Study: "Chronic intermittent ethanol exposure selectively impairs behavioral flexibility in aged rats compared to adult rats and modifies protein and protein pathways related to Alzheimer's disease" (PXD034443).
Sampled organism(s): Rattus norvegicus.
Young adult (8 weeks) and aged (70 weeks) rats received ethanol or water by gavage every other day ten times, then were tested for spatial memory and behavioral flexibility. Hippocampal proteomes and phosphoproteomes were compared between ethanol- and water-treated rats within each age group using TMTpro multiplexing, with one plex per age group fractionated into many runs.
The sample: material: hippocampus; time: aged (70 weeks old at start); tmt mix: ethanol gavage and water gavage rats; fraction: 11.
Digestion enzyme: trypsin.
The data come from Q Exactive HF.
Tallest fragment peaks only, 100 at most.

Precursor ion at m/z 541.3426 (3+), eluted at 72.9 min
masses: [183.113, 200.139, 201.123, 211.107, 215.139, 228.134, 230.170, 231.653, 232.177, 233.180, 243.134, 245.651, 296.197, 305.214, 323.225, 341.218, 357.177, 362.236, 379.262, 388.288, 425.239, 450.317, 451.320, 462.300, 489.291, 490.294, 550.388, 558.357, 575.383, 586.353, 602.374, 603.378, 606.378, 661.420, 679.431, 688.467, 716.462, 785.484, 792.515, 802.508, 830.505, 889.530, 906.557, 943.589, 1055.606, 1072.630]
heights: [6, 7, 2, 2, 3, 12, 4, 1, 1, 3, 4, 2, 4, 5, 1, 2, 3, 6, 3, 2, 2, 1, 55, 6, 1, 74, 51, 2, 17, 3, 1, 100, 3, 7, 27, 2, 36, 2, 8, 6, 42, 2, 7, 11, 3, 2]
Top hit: [+304.2071]-GQILNLEVK[+304.2071] (99%)
Theoretical neutral mass: 1621.0060 Da
Precursor error: -0.0 ppm
Share of listed intensity explained: 92%
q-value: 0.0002
Precursor neutral mass: 1621.006 Da
Peak identities: 200.139 -> LN-CO internal; 215.139 -> LE-CO internal; 228.134 -> LN internal; 243.134 -> LE internal; 305.214 -> tag ion; 341.218 -> ILN internal; 357.177 -> NLE internal; 362.236 -> b1; 451.320 -> y1; 462.300 -> a2; 490.294 -> b2; 550.388 -> y2; 558.357 -> y7-NH3^2; 575.383 -> a3; 586.353 -> b3-NH3; 603.378 -> b3; 661.420 -> y3-H2O; 679.431 -> y3; 688.467 -> a4; 716.462 -> b4; 792.515 -> y4; 802.508 -> a5; 830.505 -> b5; 889.530 -> y5-NH3; 906.557 -> y5; 943.589 -> b6; 1055.606 -> b7-NH3; 1072.630 -> b7